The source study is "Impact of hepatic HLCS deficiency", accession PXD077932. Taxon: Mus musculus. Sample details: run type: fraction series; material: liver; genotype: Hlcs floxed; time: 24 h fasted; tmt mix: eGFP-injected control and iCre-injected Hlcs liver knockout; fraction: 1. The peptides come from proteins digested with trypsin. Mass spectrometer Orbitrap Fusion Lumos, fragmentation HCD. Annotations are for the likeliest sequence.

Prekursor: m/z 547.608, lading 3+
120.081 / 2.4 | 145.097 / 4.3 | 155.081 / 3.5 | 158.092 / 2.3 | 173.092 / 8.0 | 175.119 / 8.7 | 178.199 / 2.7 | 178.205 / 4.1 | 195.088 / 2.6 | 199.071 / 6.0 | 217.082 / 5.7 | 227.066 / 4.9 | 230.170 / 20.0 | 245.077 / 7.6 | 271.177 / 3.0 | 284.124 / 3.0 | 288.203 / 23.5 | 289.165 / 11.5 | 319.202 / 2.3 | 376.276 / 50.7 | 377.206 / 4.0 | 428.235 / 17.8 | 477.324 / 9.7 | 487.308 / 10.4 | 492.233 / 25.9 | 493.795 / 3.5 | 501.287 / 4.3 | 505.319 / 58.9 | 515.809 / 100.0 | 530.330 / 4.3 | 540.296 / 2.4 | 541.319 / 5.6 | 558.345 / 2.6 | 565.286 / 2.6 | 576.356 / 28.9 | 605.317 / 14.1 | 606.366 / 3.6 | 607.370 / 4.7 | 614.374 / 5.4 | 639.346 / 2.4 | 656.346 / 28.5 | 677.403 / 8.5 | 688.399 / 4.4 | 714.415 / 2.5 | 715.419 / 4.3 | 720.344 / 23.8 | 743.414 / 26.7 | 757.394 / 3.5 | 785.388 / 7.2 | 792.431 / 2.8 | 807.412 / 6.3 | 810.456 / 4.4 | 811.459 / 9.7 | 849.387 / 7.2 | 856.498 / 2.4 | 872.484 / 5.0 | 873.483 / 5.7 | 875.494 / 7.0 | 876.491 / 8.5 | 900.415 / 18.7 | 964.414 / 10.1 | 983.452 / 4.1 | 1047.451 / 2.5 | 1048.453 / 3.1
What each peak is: 376.276 y1+, 505.319 y2+, 576.356 y3+, 677.403 y4+, 792.431 y5+, 377.206 b1+, 492.233 b2+, 605.317 b3+, 720.344 b4+, 849.387 b5+, 964.414 b6+, 487.308 y2-H2O+, 558.345 y3-H2O+, 428.235 b2-CH4SO+, 541.319 b3-CH4SO+, 656.346 b4-CH4SO+, 785.388 b5-CH4SO+, 900.415 b6-CH4SO+, 1047.451 b7-H2O+, 230.170 tag ion, 1048.453 b7-H2O+ isotope
Peptide candidates: {"[+229.1629]-M[+15.9949]DIDEDTAEK[+229.1629]": "99%"}
Modifications: a TMT 6/10/11-plex tag on the N-terminus, oxidation on M1 and a TMT 6/10/11-plex tag on K10; Molecular formula: C62[13C]8H115N13[15N]2O27S; Calculated monoisotopic mass: 1639.8017 Da; Matched intensity: 51%; Cleavages seen: 9 of 9; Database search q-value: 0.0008; Source protein: 3-keto-steroid reductase/17-beta-hydroxysteroid dehydrogenase 7 (Hsd17b7, O88736); Protein positions: 302-311; Residues whose order the peaks leave open: none